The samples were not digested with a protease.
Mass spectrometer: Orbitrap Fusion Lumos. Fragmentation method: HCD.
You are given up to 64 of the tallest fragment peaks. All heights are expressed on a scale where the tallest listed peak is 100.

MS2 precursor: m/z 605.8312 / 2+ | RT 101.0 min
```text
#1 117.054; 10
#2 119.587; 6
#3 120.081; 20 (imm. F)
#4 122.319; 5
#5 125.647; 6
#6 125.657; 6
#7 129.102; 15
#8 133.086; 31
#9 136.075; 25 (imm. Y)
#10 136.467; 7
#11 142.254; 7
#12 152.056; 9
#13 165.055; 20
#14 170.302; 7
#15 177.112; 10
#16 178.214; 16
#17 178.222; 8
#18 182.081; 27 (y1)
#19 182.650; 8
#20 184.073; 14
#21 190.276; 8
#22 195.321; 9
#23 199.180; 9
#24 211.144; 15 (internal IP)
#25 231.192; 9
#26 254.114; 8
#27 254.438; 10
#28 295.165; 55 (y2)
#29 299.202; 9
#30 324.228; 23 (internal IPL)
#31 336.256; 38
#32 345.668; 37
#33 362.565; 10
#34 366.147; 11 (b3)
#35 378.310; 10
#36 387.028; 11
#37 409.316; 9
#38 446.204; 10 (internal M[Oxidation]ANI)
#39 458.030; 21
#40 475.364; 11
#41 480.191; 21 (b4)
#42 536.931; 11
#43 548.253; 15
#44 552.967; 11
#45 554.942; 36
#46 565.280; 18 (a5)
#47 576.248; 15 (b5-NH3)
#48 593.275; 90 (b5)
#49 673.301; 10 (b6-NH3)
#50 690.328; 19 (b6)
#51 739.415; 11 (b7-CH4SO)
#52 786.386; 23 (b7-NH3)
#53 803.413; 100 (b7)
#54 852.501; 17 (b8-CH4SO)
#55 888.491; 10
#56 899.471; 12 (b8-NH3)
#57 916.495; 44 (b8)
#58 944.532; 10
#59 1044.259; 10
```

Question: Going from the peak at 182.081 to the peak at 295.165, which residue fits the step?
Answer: The peaks are 113.084 apart, matching leucine or isoleucine (L/I) with residue mass 113.084.

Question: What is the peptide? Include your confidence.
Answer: FM[Oxidation]ANIPLLLY
Probability: 0.99

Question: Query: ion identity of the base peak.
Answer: For m/z 803.413, the assignment is b7: the first 7 residues (FMANIPL), charge 1+.

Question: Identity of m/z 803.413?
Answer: The peak at m/z 803.413 is b7: the first 7 residues (FMANIPL), charge 1+.

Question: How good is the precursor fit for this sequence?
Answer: The m/z should be 605.8307 in theory, so the error is +0.9 ppm.